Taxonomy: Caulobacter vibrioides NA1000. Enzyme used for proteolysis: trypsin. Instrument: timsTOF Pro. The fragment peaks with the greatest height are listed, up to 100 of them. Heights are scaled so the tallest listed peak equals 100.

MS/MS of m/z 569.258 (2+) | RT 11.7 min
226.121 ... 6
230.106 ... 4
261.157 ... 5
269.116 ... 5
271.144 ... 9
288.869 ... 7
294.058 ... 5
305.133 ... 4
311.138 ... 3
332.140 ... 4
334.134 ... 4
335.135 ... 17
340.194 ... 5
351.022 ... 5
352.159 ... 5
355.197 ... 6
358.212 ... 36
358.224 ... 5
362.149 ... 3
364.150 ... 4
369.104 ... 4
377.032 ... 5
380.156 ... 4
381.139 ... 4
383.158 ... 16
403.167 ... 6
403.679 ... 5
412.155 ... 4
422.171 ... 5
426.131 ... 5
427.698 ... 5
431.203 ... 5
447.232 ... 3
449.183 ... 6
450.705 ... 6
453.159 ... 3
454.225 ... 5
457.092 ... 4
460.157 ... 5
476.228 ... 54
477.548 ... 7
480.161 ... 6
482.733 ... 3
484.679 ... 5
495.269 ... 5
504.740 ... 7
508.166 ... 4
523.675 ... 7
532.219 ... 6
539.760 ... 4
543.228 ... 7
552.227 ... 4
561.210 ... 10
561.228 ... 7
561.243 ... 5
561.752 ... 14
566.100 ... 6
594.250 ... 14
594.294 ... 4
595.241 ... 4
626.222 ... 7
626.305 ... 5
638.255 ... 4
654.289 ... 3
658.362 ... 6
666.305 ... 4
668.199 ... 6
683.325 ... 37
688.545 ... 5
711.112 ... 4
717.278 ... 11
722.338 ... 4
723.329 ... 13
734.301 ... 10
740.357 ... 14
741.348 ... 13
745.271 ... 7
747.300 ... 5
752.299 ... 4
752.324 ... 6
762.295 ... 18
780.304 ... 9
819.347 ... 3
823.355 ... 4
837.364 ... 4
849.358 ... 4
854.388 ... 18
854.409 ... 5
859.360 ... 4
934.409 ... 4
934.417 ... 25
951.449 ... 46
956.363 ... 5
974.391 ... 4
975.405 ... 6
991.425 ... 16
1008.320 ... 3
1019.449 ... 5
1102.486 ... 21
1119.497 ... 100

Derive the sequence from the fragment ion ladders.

The neutral mass is 1136.501 Da for the 2+ precursor at m/z 569.258.

Take water plus a proton (19.018) as the start and read the y series from the C-terminus:
y2 261.157: +242.139 = maybe E + L/I, or K + N; order not shown
y3 358.212: +97.055 = P
y4 495.269: +137.057 = H
y5 626.305: +131.036 = M
y6 683.325: +57.020 = G
y7 740.357: +57.032 = G
y8 854.388: +114.031 = N
y9 951.449: +97.061 = P
How far from the last y ion to MH+? 186.06 = maybe W, or A + D, or E + G; order not shown

From these steps alone: {186.06}PNGGMHP{242.139}.

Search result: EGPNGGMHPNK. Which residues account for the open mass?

186.06 Da is EG, whose residues add up to 186.064.
242.139 Da is NK, whose residues add up to 242.138.
Its calculated mass is 1136.503 Da, and the precursor gives 1136.501.

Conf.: 99%
Marked peaks:
476.228  y9^2
951.449  y9
683.325  y6
358.212  y3
934.417  y9-NH3
762.295  b8-H2O
854.388  y8
991.425  b10
594.250  internal PNGGMH
740.357  y7
723.329  y7-NH3
780.304  b8
504.740  y10^2
626.222  b7-NH3
427.698  y8^2
261.157  y2
495.269  y4
626.305  y5
380.156  b4-H2O
381.139  b4-NH3
974.391  b10-NH3
859.360  b9-H2O
666.305  y6-NH3
837.364  y8-NH3